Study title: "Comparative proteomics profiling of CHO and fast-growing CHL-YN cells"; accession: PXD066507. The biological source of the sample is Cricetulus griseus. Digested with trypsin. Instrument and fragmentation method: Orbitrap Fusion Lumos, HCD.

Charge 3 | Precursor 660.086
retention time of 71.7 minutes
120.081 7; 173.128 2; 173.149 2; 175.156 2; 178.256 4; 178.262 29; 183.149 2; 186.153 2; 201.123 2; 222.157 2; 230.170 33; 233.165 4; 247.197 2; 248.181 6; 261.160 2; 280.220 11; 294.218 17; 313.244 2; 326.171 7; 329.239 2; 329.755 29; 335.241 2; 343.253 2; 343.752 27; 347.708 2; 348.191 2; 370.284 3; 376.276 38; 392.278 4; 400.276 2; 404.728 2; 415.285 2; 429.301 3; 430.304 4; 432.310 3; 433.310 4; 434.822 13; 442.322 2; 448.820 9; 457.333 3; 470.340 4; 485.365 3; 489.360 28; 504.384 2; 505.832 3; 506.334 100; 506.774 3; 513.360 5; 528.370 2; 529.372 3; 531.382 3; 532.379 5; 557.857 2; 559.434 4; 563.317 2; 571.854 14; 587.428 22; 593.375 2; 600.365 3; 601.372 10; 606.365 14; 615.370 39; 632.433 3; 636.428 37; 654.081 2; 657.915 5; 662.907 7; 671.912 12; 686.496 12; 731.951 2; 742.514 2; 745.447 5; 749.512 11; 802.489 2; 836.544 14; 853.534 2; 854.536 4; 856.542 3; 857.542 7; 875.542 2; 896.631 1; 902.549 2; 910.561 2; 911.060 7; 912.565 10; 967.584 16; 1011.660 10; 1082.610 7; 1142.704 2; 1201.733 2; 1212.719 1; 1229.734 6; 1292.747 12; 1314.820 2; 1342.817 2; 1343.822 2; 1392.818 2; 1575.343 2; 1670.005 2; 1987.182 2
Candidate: (+229.16)-K(+229.16)VPLDMSLFLK(+229.16)
Confidence: near certain, 99%
Residues the ladder does not order: none
Peak labels: Imm-F at 120.08, internal SL-28 at 173.13, internal SL at 201.12, intact tag at 230.17, internal LF-28 at 233.17, internal LF at 261.16, b1(2+) at 294.22, internal PLD at 326.17, b2-17(2+) at 335.24, b2(2+) at 343.75, internal SLF at 348.19, y1 at 376.28, b3(2+) at 392.28, b4(2+) at 448.82, y2 at 489.36, b5(2+) at 506.33, a1 at 559.43, b6(2+) at 571.85, b1 at 587.43, b7-18(2+) at 606.37, b7(2+) at 615.37, y3 at 636.43, parent-18(3+) at 654.08, b8-18(2+) at 662.91, b8(2+) at 671.91, b2 at 686.50, b9(2+) at 745.45, y4 at 749.51, y5 at 836.54, b4 at 896.63, y6 at 967.58, b5 at 1011.66, y7 at 1082.61, b6 at 1142.70, a7 at 1201.73, b7 at 1229.73, y9 at 1292.75, a8 at 1314.82, b8 at 1342.82, b8 13C at 1343.82